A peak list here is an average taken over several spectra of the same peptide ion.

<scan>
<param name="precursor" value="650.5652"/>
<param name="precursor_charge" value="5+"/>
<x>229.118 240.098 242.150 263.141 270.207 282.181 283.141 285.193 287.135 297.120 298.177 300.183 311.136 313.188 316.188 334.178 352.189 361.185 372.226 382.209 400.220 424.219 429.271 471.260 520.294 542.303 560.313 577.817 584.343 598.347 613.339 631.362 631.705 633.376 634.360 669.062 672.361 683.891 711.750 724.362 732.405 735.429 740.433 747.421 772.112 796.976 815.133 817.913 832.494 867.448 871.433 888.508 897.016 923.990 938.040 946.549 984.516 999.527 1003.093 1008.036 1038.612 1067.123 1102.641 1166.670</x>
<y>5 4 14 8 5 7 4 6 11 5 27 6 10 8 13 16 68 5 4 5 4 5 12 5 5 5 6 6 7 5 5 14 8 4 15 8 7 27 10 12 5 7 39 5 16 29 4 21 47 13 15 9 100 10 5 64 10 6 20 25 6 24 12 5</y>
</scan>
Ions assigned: y4 at 520.294; y5 at 633.376; y6 at 747.421; y9++ at 577.817; y10++ at 634.360; y11++ at 683.891; y12++ at 740.433; y13++ at 796.976; y14++ at 832.494; y15++ at 897.016; y15+++ at 598.347; y16++ at 946.549; y17++ at 1003.093; y17+++ at 669.062; y18++ at 1038.612; y19++ at 1067.123; y19+++ at 711.750; y20++ at 1102.641; y20+++ at 735.429; y21++ at 1166.670; b3 at 316.188; b4 at 429.271; b5 at 560.313; y7-NH3 at 867.448; y15-NH3++ at 888.508; y16-NH3++ at 938.040; b3-H2O at 298.177; b5-H2O at 542.303; b6-H2O at 613.339; int. VE at 229.118; int. GAL at 242.150; int. TGQ at 287.135; int. AGAL at 313.188
Top hit: TTLLMATGQQAGALVEALLVLRNHNLIMTR, almost certain, 99%
PTMs: none | Formula: C141H246N42O41S2 | Calculated mass: 3247.7897 Da | Taxon: Escherichia coli

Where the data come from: Sample source (organism): Escherichia coli. The method of fragmentation was HCD.